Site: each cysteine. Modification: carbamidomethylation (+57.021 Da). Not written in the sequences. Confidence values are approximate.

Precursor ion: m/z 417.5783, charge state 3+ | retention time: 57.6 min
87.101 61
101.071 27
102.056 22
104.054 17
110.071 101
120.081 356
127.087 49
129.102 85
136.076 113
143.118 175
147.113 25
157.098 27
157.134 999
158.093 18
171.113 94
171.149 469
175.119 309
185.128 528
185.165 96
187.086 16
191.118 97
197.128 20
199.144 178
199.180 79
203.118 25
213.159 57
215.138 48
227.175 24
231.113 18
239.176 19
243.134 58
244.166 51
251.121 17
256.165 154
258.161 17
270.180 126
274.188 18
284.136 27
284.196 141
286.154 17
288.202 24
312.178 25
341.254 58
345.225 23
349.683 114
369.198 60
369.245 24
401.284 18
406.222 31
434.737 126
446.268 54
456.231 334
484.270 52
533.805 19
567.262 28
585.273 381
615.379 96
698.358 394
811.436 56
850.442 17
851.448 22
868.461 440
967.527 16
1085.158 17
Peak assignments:
  102.056 Imm-E
  110.071 Imm-H
  129.102 internal VG-CO
  143.118 internal GL-CO
  157.098 internal VG
  157.134 a2
  158.093 y1-NH3
  171.113 internal GL
  171.149 internal VV-CO
  175.119 y1
  185.128 b2
  185.165 internal LV-CO
  199.144 internal VV
  199.180 internal LL-CO
  213.159 internal LV
  215.138 internal LE-CO
  227.175 internal LL
  243.134 internal LE
  256.165 internal VVG
  270.180 internal VGL
  284.136 y5-H2O++
  284.196 b3
  312.178 y2
  349.683 y6++
  369.198 y3
  406.222 y7++
  434.737 y8++
  456.231 y4
  484.270 y9++
  533.805 y10++
  567.262 y5-H2O
  585.273 y5
  698.358 y6
  811.436 y7
  868.461 y8
  967.527 y9
Proposed peptide: ALVVGLLESGHR (0.99)
Formula: C55H95N17O16
Share of listed intensity explained: 82%
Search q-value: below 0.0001
From protein: ADP-ribosylglycohydrolase family protein (MXAN_6916, Q1CX43)
Location: 136-147
Residues whose order the peaks leave open: A1-L2

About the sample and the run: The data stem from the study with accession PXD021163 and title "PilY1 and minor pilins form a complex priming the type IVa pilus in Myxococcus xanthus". Species of origin: Myxococcus xanthus DK 1622. Sample details: strain: DK1622 derivative. Digestion enzyme: trypsin. Tandem mass spectra were obtained on Q Exactive.